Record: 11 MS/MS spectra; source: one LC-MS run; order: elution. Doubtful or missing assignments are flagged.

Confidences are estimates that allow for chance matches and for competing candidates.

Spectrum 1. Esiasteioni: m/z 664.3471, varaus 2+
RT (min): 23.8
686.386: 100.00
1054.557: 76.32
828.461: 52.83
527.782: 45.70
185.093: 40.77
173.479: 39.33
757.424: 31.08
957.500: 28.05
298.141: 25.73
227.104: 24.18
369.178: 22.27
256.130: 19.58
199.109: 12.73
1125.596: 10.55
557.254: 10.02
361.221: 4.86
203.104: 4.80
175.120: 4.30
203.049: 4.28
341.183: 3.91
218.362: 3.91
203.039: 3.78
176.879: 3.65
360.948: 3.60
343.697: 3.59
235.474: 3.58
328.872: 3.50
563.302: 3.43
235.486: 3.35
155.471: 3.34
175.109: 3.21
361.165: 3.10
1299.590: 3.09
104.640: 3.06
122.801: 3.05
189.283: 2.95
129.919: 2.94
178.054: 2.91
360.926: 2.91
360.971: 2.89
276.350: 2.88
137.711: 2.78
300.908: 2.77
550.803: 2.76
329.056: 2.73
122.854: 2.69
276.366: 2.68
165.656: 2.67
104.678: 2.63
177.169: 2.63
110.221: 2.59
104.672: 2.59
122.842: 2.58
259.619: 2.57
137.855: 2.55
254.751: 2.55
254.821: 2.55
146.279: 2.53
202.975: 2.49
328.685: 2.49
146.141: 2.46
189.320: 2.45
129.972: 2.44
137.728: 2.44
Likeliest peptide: TTAPEAAPVESVR
Reliability: confident, 99%
Precursor error: +1.3 ppm | Protein match: Heterodisulfide reductase, iron-sulfur-binding subunit, putative (DVU_0849, Q72DT0) | Order not shown by the fragments: P8-E10, S11-V12
Explained peaks: a2 (175.109) | y1 (175.120) | b2-H2O (185.093) | internal-PE-CO (199.109) | b2 (203.104) | internal-PE (227.104) | b3-H2O (256.130) | internal-APE (298.141) | y6^2+ (343.697) | y3 (361.221) | internal-APEA (369.178) | y10^2+ (527.782) | y11^2+ (563.302) | y6 (686.386) | y7 (757.424) | y8 (828.461) | y9 (957.500) | y10 (1054.557) | y11 (1125.596)

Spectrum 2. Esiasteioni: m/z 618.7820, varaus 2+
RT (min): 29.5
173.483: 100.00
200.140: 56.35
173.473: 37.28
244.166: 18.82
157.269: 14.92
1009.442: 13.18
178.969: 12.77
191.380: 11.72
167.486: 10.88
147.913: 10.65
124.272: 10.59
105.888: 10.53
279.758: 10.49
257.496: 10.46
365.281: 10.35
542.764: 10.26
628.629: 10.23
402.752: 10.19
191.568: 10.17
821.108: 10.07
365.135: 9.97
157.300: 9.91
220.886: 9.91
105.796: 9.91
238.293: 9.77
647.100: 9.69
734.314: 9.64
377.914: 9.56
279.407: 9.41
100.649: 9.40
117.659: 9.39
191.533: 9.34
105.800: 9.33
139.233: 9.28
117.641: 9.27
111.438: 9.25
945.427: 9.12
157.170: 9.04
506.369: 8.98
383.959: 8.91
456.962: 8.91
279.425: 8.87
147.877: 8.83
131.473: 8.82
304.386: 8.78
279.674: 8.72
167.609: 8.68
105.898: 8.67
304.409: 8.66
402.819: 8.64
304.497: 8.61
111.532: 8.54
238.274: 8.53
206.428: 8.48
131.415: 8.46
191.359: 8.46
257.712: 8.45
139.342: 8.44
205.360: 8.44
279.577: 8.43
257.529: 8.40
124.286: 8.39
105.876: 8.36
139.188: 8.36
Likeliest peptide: NIYDQM[+15.9949]PDPK
Reliability: tentative, 60%
Explained peaks: a2 (200.140) | y2 (244.166) | y8-CH4SO (945.427) | y8 (1009.442)

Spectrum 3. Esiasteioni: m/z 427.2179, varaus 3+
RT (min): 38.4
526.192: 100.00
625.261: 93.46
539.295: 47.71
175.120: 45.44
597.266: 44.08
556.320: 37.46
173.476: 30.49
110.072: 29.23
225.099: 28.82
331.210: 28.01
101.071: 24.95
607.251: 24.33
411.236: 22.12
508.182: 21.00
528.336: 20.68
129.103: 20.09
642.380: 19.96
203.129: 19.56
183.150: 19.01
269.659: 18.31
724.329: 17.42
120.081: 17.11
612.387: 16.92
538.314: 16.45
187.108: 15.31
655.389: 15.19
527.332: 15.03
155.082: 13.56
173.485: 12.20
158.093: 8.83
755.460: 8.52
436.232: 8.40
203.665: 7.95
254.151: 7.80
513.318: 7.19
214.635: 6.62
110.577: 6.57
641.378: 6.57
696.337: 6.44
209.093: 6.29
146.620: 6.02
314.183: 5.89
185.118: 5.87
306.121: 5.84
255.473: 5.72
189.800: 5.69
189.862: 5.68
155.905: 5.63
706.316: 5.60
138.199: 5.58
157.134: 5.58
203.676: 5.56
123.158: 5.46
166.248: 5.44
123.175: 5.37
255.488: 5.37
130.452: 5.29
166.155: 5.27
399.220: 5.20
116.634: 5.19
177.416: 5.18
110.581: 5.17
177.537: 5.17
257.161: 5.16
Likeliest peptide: HSEGDVVQPGVR
Reliability: confident, 99%
Precursor error: +0.2 ppm | Protein match: Signal peptidase I (lepB, Q72E75) | Order not shown by the fragments: H1-S2, E3-D5, G10-V11
Explained peaks: imm. Q (101.071) | imm. H (110.072) | internal-PG (155.082) | y1-NH3 (158.093) | y1 (175.120) | y4^2+ (214.635) | b2 (225.099) | internal-PGV (254.151) | y2-NH3 (257.161) | y3-NH3 (314.183) | y3 (331.210) | y4-NH3 (411.236) | b5-H2O (508.182) | b5 (526.192) | y5-NH3 (539.295) | y5 (556.320) | a6 (597.266) | b6-H2O (607.251) | b6 (625.261) | y6 (655.389) | a7 (696.337) | b7-H2O (706.316) | b7 (724.329)

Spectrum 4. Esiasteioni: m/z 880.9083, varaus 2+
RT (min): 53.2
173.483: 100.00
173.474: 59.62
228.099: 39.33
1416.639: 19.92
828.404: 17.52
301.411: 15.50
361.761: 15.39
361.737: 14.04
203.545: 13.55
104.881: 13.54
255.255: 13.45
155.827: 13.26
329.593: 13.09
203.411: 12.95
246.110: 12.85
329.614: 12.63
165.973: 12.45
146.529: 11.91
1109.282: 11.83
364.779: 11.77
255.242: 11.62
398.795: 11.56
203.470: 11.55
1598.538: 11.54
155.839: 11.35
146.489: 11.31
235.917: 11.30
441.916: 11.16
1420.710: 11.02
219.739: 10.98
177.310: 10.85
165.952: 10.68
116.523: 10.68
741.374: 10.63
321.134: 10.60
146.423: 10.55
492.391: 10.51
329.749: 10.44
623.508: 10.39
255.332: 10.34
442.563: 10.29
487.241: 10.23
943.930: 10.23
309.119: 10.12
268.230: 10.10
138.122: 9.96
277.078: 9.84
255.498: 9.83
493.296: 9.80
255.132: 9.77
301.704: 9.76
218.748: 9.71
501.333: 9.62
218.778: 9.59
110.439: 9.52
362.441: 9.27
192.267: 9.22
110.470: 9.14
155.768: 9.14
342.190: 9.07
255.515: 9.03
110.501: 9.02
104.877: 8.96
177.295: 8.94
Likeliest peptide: SSAVSEDGSLSFAGQYR
Reliability: fairly confident, 90%
Precursor error: +0.4 ppm | Protein match: Phosphoenolpyruvate synthase (DVU_0152, Q72FR1) | Order not shown by the fragments: S1-A3, S5-L10, F12-R17
Explained peaks: b3-H2O (228.099) | b3 (246.110) | y6 (741.374) | y7 (828.404) | y13 (1416.639)

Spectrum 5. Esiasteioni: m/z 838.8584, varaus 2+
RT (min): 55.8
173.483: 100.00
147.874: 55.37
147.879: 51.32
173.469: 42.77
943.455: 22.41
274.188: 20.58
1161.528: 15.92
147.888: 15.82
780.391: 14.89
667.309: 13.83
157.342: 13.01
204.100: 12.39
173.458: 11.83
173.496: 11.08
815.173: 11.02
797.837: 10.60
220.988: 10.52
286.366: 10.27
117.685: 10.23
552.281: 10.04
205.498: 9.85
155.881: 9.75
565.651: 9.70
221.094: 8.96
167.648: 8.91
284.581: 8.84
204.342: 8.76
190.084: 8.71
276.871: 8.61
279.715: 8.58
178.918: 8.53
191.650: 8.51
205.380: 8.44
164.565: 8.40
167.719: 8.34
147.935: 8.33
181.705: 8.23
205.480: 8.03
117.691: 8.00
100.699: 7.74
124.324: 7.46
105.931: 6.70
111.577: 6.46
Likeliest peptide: EAEADSMYLDYDVR
Reliability: fairly confident, 90%
Precursor error: -0.8 ppm | Protein match: Uncharacterized protein (DVU_0993, Q72DD6) | Order not shown by the fragments: E1-D5, S6-M7, Y11-D12, V13-R14
Explained peaks: y2 (274.188) | y4 (552.281) | y5 (667.309) | y6 (780.391) | y7 (943.455) | y9 (1161.528)

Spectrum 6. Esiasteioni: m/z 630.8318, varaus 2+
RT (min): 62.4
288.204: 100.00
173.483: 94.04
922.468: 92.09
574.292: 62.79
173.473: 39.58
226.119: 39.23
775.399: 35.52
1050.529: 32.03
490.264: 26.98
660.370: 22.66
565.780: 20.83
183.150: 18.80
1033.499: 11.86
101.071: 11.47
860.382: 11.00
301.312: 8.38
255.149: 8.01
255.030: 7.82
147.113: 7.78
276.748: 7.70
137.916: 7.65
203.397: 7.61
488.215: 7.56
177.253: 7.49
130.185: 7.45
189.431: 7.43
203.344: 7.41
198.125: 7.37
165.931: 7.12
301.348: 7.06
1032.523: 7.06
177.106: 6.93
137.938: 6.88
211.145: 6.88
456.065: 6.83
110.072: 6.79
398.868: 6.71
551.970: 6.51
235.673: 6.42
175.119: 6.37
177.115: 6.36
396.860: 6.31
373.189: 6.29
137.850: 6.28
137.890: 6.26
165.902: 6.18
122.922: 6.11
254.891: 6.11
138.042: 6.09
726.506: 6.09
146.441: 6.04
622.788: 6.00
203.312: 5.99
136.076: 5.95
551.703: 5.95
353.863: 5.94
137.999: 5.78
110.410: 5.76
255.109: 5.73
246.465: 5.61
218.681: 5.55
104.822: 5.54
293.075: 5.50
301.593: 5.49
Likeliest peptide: LPQFDAVSDIR
Reliability: confident, 99%
Precursor error: -1.5 ppm | Protein match: Damage-control phosphatase ARMT1-like metal-binding domain-containing protein (DVU_1887, Q72AV3) | Order not shown by the fragments: A6-V7, S8-D9
Explained peaks: imm. Q (101.071) | y1 (175.119) | a2 (183.150) | internal-PQ-CO (198.125) | b2 (211.145) | internal-PQ (226.119) | y2 (288.204) | internal-PQF (373.189) | internal-PQFD (488.215) | y4 (490.264) | y10-NH3^2+ (565.780) | y10^2+ (574.292) | y6 (660.370) | y7 (775.399) | y8 (922.468) | y9-H2O (1032.523) | y9-NH3 (1033.499) | y9 (1050.529)

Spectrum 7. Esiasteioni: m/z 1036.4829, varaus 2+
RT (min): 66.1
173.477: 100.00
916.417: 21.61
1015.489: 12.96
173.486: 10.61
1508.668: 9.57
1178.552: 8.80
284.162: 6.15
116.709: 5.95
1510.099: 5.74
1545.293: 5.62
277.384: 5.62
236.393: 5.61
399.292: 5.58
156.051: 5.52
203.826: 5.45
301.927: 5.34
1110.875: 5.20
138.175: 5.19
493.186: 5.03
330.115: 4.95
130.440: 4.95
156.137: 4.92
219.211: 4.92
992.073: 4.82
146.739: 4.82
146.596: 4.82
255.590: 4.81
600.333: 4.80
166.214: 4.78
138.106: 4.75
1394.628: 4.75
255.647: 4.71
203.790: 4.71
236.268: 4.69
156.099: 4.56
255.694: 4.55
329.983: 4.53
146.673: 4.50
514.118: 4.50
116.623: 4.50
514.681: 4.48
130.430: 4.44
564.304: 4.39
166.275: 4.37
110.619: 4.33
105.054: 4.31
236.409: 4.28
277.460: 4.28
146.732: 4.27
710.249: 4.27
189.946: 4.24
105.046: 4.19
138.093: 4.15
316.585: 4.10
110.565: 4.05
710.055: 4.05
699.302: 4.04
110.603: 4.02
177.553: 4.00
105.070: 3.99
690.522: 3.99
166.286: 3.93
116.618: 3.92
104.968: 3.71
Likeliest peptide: LSTYVNSEYVSAYAEGYR
Reliability: fairly confident, 90%
Precursor error: -1.1 ppm | Protein match: Radical SAM domain protein (DVUA0075, Q72WL4) | Order not shown by the fragments: L1-V5, S7-E8, S11-R18
Explained peaks: b3-H2O (284.162) | b5 (564.304) | y8 (916.417) | y9 (1015.489) | y10 (1178.552) | y12 (1394.628) | y13 (1508.668)

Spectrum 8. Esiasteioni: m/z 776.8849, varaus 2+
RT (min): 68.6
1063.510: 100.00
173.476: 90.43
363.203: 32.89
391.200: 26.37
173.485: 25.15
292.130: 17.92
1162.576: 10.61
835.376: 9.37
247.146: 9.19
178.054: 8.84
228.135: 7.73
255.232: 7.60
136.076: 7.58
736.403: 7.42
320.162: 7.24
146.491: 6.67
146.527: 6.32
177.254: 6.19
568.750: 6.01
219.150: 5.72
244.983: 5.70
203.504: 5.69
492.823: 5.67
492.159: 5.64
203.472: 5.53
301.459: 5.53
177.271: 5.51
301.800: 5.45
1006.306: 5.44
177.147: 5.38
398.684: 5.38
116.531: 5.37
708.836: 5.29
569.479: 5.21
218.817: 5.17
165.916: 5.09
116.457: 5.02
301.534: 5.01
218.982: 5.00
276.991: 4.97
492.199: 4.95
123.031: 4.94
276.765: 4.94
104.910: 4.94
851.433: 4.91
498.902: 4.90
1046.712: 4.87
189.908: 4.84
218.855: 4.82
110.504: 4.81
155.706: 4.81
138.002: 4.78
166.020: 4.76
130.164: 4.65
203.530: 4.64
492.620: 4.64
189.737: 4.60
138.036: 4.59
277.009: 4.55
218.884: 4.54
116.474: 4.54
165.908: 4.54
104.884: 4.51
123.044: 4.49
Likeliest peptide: VAGYVPDDVADLYR
Reliability: fairly confident, 90%
Precursor error: -1.1 ppm | Protein match: AB hydrolase-1 domain-containing protein (DVU_3157, Q726F1) | Order not shown by the fragments: V1-G3, P6-D7, V9-R14
Explained peaks: imm. Y (136.076) | b3 (228.135) | internal-AGY (292.130) | internal-GYV (320.162) | a4 (363.203) | b4 (391.200) | y6 (736.403) | y7 (851.433) | y9 (1063.510) | y10 (1162.576)

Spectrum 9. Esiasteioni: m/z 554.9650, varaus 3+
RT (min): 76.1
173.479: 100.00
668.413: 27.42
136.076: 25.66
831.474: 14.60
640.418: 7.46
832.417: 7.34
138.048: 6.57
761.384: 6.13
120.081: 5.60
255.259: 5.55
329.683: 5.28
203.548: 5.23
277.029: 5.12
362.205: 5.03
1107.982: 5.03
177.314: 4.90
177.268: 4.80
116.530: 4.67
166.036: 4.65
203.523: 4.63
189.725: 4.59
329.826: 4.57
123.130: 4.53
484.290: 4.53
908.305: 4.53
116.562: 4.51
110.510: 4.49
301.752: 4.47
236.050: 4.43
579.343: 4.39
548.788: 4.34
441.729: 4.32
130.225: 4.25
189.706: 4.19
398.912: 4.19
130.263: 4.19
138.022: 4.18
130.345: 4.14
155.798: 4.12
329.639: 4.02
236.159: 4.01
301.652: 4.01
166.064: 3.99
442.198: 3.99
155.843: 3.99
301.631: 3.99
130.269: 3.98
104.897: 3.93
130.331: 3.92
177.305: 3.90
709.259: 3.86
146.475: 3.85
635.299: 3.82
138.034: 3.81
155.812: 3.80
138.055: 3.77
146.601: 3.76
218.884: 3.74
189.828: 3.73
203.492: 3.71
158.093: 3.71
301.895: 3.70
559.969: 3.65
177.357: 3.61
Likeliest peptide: DRVLALYADNAVSQK
Reliability: fairly confident, 90%
Precursor error: -0.3 ppm | Protein match: Efflux transporter, RND family, MFP subunit (DVU_0060, Q72G03) | Order not shown by the fragments: D1-L4, A5-L6, D9-V12, S13-K15
Explained peaks: imm. Y (136.076) | y3 (362.205) | b4 (484.290) | a6 (640.418) | b6 (668.413) | y7 (761.384) | b7 (831.474) | y8 (832.417)

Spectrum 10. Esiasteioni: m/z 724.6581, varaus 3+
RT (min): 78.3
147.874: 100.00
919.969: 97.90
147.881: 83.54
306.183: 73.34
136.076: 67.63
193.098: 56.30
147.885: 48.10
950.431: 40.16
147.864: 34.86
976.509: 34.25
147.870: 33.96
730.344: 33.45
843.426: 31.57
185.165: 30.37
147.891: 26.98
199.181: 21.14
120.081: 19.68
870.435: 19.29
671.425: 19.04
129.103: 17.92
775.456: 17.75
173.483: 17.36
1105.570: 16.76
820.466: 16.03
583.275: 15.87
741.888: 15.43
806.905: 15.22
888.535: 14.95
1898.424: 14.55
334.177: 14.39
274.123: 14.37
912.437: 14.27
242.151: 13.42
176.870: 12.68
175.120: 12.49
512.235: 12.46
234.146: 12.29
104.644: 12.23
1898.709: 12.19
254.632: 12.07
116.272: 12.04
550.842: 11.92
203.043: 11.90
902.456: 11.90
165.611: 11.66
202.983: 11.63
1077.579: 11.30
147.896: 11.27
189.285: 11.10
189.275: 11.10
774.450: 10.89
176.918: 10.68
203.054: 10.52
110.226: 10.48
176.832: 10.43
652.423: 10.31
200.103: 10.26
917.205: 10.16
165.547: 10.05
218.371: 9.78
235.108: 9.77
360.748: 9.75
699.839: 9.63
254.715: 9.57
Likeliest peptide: IIGDNTDMYAQGYFAYDSK
Reliability: fairly confident, 90%
Precursor error: +0.3 ppm | Protein match: Pyruvate:ferredoxin oxidoreductase (poR, Q726T1) | Order not shown by the fragments: I1-Q11, G12-Y13, Y16-D17, S18-K19
Explained peaks: imm. F (120.081) | y1-H2O (129.103) | imm. Y (136.076) | a2 (199.181) | y2 (234.146) | y4 (512.235) | y5 (583.275) | y6 (730.344) | y8 (950.431)

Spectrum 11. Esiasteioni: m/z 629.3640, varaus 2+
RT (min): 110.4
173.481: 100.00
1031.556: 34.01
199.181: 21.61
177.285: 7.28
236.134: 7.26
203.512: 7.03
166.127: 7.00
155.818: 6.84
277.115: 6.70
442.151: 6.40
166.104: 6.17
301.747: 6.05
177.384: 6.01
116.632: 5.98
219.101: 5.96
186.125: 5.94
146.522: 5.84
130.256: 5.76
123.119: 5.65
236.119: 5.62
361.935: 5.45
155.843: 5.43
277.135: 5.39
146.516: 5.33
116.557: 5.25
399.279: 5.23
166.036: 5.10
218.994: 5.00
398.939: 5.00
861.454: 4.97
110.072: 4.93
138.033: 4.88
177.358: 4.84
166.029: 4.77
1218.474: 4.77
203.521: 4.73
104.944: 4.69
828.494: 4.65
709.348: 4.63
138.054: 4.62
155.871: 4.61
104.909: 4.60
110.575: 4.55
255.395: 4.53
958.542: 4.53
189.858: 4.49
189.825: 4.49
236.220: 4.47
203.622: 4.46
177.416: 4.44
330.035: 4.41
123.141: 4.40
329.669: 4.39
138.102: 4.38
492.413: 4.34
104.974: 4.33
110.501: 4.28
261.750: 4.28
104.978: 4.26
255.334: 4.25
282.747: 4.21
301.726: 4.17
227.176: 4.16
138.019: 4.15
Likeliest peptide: LIGLTDTFLHK
Reliability: tentative, 60%
Explained peaks: imm. H (110.072) | a2 (199.181) | b2 (227.176) | y7 (861.454) | y9 (1031.556)

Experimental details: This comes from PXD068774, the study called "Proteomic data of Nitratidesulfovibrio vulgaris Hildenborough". Organism of origin: Nitratidesulfovibrio vulgaris str. Hildenborough. The study examines how the sulfonamide antibiotic sulfamethoxazole (SMX) affects the physiology and proteome of the sulfate-reducing bacterium Nitratidesulfovibrio vulgaris Hildenborough, which transforms SMX anaerobically. Triplicate cultures grown on hydrogen plus acetate with sulfate, with or without 100 µM SMX, and SMX cultures grown with lactate and sulfate were harvested in stationary phase for label-free shotgun proteomics. Experimental condition: strain: Hildenborough DSM 644; material: whole cell pellet; treatment: no sulfamethoxazole; dose: 0 µM; medium: hydrogen, acetate, sulfate; time: day 31, late stationary phase; extract: tryptic digest of crude extract. Digestion: trypsin. Spectra were recorded on Orbitrap Fusion using HCD fragmentation.